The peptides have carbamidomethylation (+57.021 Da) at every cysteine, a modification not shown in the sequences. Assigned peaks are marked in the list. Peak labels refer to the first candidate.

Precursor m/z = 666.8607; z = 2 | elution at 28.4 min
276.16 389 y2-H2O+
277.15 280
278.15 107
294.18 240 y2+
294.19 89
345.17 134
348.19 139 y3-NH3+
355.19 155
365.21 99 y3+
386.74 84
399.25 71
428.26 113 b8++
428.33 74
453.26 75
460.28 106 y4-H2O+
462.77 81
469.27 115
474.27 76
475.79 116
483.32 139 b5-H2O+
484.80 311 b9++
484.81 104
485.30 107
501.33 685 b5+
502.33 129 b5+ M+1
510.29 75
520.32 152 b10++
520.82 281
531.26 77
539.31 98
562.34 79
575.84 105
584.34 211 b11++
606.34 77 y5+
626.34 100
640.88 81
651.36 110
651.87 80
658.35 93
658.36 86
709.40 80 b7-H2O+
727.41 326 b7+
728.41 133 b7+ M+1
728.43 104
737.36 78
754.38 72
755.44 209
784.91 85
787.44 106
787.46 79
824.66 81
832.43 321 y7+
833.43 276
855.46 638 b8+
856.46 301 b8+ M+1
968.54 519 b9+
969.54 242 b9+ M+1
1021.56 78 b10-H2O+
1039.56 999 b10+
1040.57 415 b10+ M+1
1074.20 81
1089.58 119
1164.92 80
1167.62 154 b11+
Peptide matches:
#1 KTLASPEQLAQF | very strong
Molecular formula: C60H97N15O19
Precursor error: -1.3 ppm
Intensity explained: 62%
Backbone bonds with an ion: 6 of 11
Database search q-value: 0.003
Measured neutral mass: 1331.707 Da

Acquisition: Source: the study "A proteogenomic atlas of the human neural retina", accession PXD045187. Taxon: Homo sapiens. Recorded for this sample: material: neural retina; clinical group: healthy (no visual impairment). Proteins were cut into peptides with chymotrypsin. The measurements were made on timsTOF Pro 2. Fragment m/z values are accurate only to about 0.5.